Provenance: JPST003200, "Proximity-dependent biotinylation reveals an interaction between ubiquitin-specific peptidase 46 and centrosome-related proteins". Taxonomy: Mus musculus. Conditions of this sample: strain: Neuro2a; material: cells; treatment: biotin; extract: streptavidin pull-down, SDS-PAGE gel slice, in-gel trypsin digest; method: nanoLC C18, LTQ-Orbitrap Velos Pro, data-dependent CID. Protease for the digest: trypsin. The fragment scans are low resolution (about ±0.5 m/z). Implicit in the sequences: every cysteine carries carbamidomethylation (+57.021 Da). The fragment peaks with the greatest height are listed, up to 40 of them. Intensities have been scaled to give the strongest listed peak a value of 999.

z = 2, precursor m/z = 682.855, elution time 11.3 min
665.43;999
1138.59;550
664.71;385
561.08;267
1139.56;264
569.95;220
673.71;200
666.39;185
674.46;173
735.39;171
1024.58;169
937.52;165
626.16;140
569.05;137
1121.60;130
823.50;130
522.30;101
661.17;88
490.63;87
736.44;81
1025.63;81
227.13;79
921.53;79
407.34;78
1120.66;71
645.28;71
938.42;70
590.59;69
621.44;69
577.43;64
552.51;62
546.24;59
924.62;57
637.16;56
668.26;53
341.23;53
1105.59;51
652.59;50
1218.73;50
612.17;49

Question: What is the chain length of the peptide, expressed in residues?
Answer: 12 residues.

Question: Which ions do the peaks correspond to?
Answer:
407.34 y3
522.30 y4
621.44 y5
736.44 y6
823.50 y7
937.52 y8
1024.58 y9
1138.59 y10
569.95 y10++
227.13 b2
341.23 b3
1105.59 b10
1218.73 b11
1120.66 y10-H2O
1121.60 y10-NH3
673.71 prec-H2O++
938.42 y8 iso1
1025.63 y9 iso1
1139.56 y10 iso1

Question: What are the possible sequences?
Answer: LINSNSDVDFLK (confidence 99%)

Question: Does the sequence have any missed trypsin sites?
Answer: Missed cleavages: none.

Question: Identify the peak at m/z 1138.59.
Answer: You are looking at y10 at m/z 1138.59, which corresponds to the last 10 residues (NSNSDVDFLK), charge 1+.